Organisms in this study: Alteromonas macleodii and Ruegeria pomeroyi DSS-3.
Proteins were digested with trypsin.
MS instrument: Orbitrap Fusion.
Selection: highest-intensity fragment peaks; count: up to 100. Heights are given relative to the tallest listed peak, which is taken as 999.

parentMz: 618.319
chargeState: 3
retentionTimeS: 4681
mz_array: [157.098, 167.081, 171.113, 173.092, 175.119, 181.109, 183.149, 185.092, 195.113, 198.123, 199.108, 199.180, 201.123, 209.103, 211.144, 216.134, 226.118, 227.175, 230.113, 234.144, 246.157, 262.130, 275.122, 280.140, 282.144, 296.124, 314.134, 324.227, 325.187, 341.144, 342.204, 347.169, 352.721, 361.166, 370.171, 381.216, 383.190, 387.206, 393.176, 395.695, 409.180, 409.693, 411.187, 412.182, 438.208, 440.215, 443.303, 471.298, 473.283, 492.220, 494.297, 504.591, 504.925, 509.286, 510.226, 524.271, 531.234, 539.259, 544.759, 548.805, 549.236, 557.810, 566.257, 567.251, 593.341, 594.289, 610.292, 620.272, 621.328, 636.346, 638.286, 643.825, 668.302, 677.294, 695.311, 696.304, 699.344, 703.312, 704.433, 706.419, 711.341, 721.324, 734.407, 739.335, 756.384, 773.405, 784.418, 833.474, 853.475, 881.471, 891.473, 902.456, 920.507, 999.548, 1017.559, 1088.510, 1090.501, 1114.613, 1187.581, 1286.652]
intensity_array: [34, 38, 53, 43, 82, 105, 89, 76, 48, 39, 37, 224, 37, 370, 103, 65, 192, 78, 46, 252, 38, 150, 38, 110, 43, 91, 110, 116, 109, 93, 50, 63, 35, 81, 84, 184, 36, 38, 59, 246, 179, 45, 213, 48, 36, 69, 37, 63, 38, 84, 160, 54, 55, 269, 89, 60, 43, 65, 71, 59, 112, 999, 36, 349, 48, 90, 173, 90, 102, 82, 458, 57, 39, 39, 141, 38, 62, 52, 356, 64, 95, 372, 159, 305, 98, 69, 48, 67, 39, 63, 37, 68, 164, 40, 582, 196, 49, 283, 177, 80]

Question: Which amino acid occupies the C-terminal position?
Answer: That is lysine (K).

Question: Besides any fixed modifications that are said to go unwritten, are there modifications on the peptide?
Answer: No, none to report.

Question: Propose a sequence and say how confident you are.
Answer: HAAETGATPPSEPILFSK
P(correct): 99%

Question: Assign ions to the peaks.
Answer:
mz,ion
557.810,y10²⁺
1017.559,y9
638.286,b7
721.324,b8-H2O
209.103,b2
704.433,y6
567.251,b6
739.335,b8
1114.613,y10
509.286,y9²⁺
234.144,y2
411.187,internal PPSE
381.216,y3
409.180,b4
610.292,a7
920.507,y8
494.297,y4
262.130,b3-H2O
324.227,internal PIL
549.236,b6-H2O
280.140,b3
314.134,internal PSE
181.109,a2
211.144,internal PI
621.328,internal PPSEPI
711.341,a8
296.124,internal PSE-H2O
620.272,b7-H2O
183.149,internal PI-CO
510.226,b5
370.171,b8²⁺
492.220,b5-H2O
361.166,b8-H2O²⁺
185.092,internal PS
833.474,y7
539.259,a6
216.134,y2-H2O
471.298,internal PILF
524.271,internal PSEPI
548.805,y10-H2O²⁺
171.113,internal TP-CO
195.113,internal PP
230.113,internal TGA
409.693,b9-H2O²⁺
173.092,internal AT
282.144,internal PPS
999.548,y9-H2O
275.122,b6-H2O²⁺
167.081,internal PS-H2O
199.108,internal TP
383.190,internal TPPS
566.257,b12-H2O²⁺
352.721,y6²⁺
157.098,internal PS-CO
Probable co-eluting peptide: ILDPQVVGEEHYQVAR (3+), giving y1 175.119, b2 227.175, y2 246.157, b3 342.204, y4 473.283, y5 636.346, y6 773.405, y9 1088.510, y10 1187.581, y11 1286.652